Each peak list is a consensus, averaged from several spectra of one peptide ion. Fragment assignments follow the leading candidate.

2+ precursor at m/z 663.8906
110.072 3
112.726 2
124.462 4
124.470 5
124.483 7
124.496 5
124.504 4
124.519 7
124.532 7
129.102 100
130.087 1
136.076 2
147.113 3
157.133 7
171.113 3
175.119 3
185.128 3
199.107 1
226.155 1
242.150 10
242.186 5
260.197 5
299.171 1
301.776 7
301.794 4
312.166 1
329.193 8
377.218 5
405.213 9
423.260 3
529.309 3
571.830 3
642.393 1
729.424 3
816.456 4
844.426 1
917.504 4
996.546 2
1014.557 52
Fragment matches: {"y1 +R": 175.12, "y3 +PG": 329.19, "y5 +TV": 529.31, "y6 +I": 642.39, "y7 +S": 729.42, "y8 +S": 816.46, "y9 +T": 917.50, "y10 +P": 1014.56, "y11^2 +K": 571.83, "b2 +AL": 185.13, "y3-NH3": 312.17, "y10-H2O": 996.55, "a2": 157.13}
What it could be:
1. ALKPTSSITVPGR (prob. 0.99)
Modified residues: none
Molecular formula: C58H103N17O18
Matched intensity: 31%
Bonds covered: 9 of 12
Protein match: Chorismate synthase (aroC, P12008)
Residues: 291-303
Protein's organism: Escherichia coli

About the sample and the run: The origin of the sample is Escherichia coli. Tandem mass spectra were obtained by HCD.